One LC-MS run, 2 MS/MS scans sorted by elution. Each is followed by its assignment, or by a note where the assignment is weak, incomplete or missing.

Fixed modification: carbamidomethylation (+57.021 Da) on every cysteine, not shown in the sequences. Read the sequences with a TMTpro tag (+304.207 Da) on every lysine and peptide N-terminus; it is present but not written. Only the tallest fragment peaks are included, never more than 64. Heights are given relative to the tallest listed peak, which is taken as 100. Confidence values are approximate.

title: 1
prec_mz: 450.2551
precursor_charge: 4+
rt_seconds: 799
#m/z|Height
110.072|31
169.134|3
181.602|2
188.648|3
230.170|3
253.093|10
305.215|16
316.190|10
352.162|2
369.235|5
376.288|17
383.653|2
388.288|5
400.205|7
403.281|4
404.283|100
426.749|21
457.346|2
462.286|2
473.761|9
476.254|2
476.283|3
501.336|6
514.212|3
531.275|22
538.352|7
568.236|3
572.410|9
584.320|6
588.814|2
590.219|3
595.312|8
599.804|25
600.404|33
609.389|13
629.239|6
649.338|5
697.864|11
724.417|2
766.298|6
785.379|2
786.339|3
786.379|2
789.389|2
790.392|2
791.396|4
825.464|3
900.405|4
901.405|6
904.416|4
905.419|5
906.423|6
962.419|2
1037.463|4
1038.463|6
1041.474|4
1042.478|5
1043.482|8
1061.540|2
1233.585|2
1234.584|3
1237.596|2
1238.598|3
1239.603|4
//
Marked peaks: 110.072 imm. H; 253.093 int(HD); 305.215 tag ion; 352.162 int(VHD); 369.235 b4++; 376.288 a1; 400.205 y8+++; 404.283 b1; 426.749 b5++; 473.761 y6++; 476.283 b6++; 501.336 b2; 531.275 y7++; 538.352 y2; 572.410 a3; 595.312 b8++; 599.804 y8++; 600.404 b3; 609.389 y3; 649.338 y9++; 697.864 y10++; 1061.540 y7
Candidate: VPVHDVTDASK with a sodium ion in place of a proton (+21.982 Da); the site is not settled
Reliability: fairly high
Precursor neutral mass: 1796.991 Da

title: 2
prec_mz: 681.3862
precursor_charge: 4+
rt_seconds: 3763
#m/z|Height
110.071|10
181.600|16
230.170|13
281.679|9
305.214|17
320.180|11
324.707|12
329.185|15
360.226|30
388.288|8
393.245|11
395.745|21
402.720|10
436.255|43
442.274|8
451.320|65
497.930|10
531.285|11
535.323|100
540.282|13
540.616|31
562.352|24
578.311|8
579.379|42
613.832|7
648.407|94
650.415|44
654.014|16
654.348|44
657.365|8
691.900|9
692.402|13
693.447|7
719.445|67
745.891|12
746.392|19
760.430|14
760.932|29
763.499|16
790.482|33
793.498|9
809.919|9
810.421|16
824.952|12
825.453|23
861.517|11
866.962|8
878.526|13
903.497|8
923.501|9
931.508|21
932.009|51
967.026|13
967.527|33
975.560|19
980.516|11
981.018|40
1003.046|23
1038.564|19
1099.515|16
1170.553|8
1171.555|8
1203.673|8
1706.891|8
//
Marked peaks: nothing assigned
Candidate: unknown
Precursor neutral mass: 2721.516 Da

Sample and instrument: Origin (species): Mus musculus. Cleaved with trypsin. Peptides were fragmented with HCD and the spectra were recorded on Orbitrap Eclipse.